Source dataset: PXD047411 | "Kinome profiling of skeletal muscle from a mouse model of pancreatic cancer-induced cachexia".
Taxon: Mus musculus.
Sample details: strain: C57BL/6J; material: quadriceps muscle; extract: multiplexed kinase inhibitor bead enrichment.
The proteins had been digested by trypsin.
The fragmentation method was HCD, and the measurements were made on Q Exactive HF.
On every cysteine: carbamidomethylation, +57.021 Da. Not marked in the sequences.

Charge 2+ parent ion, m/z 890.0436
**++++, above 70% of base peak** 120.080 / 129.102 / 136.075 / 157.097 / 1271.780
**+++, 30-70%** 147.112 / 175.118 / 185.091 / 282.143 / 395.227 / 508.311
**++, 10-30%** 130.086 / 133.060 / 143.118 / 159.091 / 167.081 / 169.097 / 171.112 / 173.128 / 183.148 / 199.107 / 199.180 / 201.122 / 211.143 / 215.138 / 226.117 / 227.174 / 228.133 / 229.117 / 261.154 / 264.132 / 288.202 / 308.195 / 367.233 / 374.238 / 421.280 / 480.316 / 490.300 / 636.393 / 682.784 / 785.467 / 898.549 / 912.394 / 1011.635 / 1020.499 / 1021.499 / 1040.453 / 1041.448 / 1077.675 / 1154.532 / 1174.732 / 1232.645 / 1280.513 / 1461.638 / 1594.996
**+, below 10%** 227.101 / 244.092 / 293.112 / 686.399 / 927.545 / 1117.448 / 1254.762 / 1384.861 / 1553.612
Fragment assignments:
147.112,y1 +K
261.154,y2 +N
374.238,y3 +L
1077.675,y9
1174.732,y10 +P
1271.780,y11 +P
636.393,y11^2
1384.861,y12 +L
1594.996,y14 +PI
185.091,b2 +SP
282.143,b3 +P
395.227,b4 +I
508.311,b5 +L
129.102,y1-18
130.086,y1-17
1254.762,y11-17
167.081,b2-18
264.132,b3-18
490.300,b5-18
157.097,a2
367.233,a4
480.316,a5
308.195,int. PPI
421.280,int. PPIL
686.399,int. PPHLLQ
Candidates, best first:
1. SPPILPPHLLQVILNK	98%
Modified residues: none
Chemical formula: C85H143N21O20
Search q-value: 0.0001
Organism: Mus musculus